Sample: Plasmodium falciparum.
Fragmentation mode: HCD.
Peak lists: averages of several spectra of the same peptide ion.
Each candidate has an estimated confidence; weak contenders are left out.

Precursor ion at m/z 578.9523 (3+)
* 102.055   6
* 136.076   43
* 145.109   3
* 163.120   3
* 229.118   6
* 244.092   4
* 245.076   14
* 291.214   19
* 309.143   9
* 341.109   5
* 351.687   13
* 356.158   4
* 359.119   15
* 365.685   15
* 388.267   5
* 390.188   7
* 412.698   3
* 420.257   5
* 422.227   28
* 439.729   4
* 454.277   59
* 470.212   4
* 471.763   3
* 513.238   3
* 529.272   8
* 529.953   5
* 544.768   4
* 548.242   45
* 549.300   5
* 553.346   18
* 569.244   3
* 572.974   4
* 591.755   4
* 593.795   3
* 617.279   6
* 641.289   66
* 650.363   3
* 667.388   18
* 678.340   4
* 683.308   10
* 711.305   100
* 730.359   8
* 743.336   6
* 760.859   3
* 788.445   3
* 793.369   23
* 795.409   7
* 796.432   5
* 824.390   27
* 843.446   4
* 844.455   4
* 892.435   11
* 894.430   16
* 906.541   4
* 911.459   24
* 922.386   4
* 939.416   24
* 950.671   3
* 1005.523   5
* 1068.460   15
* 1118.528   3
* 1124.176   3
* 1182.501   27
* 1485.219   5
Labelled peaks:
ion	m/z
y1	291.21
y2	454.28
y3	553.35
y4	667.39
y5	796.43
y6	911.46
b4	548.24
b5	711.31
b6	824.39
b7	939.42
b8	1068.46
b9	1182.50
y4-NH3	650.36
y6-NH3	894.43
b7-NH3	922.39
a5	683.31
ID internal	229.12
EN internal	244.09
DE internal	245.08
DEN-H2O internal	341.11
DEN internal	359.12
immonium E	102.06
immonium Y	136.08
tag ion	145.11
Top hit: [+144.1021]-SDSNYIDENVYK[+144.1021] (almost certain)
Modifications: an iTRAQ 4-plex tag on the N-terminus and an iTRAQ 4-plex tag on K12
Chemical formula: C70[13C]6H115N17[15N]2O27
Theoretical neutral mass: 1733.8352 Da
Explained intensity: 62%
Residues the ladder does not order: S1-N4